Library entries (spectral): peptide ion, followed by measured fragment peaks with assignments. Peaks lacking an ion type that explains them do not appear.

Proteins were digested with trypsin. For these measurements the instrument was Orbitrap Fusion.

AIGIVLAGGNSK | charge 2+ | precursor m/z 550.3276
129.102 7 (y1-H2O+)
130.086 4 (y1-NH3+)
143.118 16 (int(IG-CO))
147.113 6 (y1+)
157.133 78 (a2+)
171.113 5 (int(IG))
185.128 31 (b2+)
185.165 4 (int(IV-CO))
213.160 4 (int(IV))
234.145 4 (y2+)
242.150 48 (b3+)
270.181 10 (int(GIV))
284.196 5 (int(IGI))
300.129 2 (int(AGGN))
327.239 37 (a4+)
341.218 18 (int(VLAG))
348.188 4 (y3+)
355.234 22 (b4+)
383.266 4 (int(IGIV))
405.209 7 (y4+)
426.307 9 (a5+)
445.202 2 (y5-NH3+)
454.303 14 (b5+)
462.231 40 (y5+)
533.268 54 (y6+)
539.389 2 (a6+)
541.321 4 (parent-H2O++)
567.387 2 (b6+)
628.341 2 (y7-H2O+)
646.352 66 (y7+)
727.414 2 (y8-H2O+)
728.394 3 (y8-NH3+)
745.419 100 (y8+)
858.503 8 (y9+)
897.509 2 (y10-H2O+)
915.524 78 (y10+)
Conf.: 0.99

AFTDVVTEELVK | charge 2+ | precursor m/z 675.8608
120.080 37 (immonium F)
129.102 6 (y1-H2O+)
130.086 6 (y1-NH3+)
147.112 12 (y1+)
171.149 2 (int(VV-CO))
189.087 3 (int(TD-CO))
191.118 71 (a2+)
199.071 3 (int(TD-H2O))
199.143 2 (int(VV))
217.081 9 (int(TD))
219.112 43 (b2+)
221.128 2 (int(FT-CO))
246.181 7 (y2+)
249.123 5 (int(FT))
298.140 5 (int(TDV-H2O))
302.150 3 (b3-H2O+)
316.150 13 (int(TDV))
320.160 11 (b3+)
346.139 3 (int(FTD-H2O))
359.265 7 (y3+)
360.139 2 (int(TEE))
364.150 5 (int(FTD))
415.219 3 (int(TDVV))
417.177 11 (b4-H2O+)
435.188 17 (b4+)
459.209 3 (int(VTEE))
463.219 2 (int(FTDV))
473.226 4 (int(TEEL))
488.310 9 (y4+)
506.260 10 (a5+)
516.246 12 (b5-H2O+)
534.256 13 (b5+)
557.803 8 (y10-H2O++)
599.340 2 (y5-H2O+)
615.313 5 (b6-H2O+)
617.349 15 (y5+)
631.337 11 (y11-H2O++)
633.322 3 (b6+)
666.856 22 (parent-H2O++)
716.358 2 (b7-H2O+)
718.397 61 (y6+)
817.465 100 (y7+)
916.532 33 (y8+)
974.437 2 (b9-H2O+)
1031.558 35 (y9+)
1114.594 3 (y10-H2O+)
1132.606 56 (y10+)
Conf.: 0.99